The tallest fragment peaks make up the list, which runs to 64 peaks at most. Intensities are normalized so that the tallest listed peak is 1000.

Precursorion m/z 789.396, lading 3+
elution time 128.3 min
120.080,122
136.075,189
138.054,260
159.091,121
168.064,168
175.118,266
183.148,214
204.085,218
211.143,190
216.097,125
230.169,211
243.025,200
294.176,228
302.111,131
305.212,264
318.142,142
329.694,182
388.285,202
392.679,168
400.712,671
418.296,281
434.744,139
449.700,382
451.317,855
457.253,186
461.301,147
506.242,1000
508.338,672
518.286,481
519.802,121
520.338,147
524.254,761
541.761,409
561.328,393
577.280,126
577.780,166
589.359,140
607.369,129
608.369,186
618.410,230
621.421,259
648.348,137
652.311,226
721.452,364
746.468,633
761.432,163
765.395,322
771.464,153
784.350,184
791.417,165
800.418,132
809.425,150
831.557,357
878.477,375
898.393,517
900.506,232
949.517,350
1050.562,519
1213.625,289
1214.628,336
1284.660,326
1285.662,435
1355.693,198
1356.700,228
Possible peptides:
* (tmtpro)-SGS(ph)PANLAAYTALLQPHDR | strong
* (tmtpro)-S(ph)GSPANLAAYTALLQPHDR | very weak
These differ only in where the modification sits.
Mods: a TMTpro tag on the N-terminus and phosphorylation on S3
Molecular formula: C94[13C]7H162N27[15N]2O34P
Monoisotopic mass: 2365.1752 Da
Share of listed intensity explained: 41%
Neutral mass: 2365.166 Da
Annotation (top candidate):
| m/z | ion |
|---|---|
| 136.08 | imm(Y) |
| 175.12 | y1 |
| 305.21 | tag ion |
| 318.14 | y5-NH3++ |
| 506.24 | y4-H2O |
| 518.29 | b3-H3PO4 |
| 524.25 | y4 |
| 652.31 | y5 |
| 765.40 | y6 |
| 784.35 | b5 |
| 800.42 | b6-H3PO4 |
| 878.48 | y7 |
| 898.39 | b6 |
| 949.52 | y8 |
| 1050.56 | y9 |
| 1213.63 | y10 |
| 1214.63 | y10 iso1 |
| 1284.66 | y11 |
| 1285.66 | y11 iso1 |
| 1355.69 | y12 |
| 1356.70 | y12 iso1 |

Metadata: Sample details: fraction: 5. Digestion enzyme: trypsin. The fragments were produced by HCD.